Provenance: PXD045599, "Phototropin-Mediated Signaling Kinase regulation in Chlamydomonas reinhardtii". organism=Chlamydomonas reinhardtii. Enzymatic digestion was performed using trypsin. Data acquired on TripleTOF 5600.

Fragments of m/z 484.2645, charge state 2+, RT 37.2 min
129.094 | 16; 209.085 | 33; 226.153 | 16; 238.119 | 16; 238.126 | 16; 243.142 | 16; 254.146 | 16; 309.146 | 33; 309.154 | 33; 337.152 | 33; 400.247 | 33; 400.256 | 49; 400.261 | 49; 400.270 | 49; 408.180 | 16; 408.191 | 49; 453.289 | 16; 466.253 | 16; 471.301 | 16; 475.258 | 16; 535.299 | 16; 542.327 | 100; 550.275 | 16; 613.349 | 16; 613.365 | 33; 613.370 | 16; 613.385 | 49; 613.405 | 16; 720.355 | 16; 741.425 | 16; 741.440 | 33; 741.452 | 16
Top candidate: EPGAAAAPGVK 0.99
Mods: none
Elemental formula: C42H70N12O14
Calculated mass: 966.5134 Da
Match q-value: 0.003
Neutral mass: 966.514 Da
Residues the ladder does not order: E1-P2, G3-A4, P8-K11
Assignments:
337.152  b4-H2O
400.256  y4
408.191  b5-H2O
471.301  y5
475.258  precursor-H2O^2
542.327  y6
613.365  y7
741.425  y9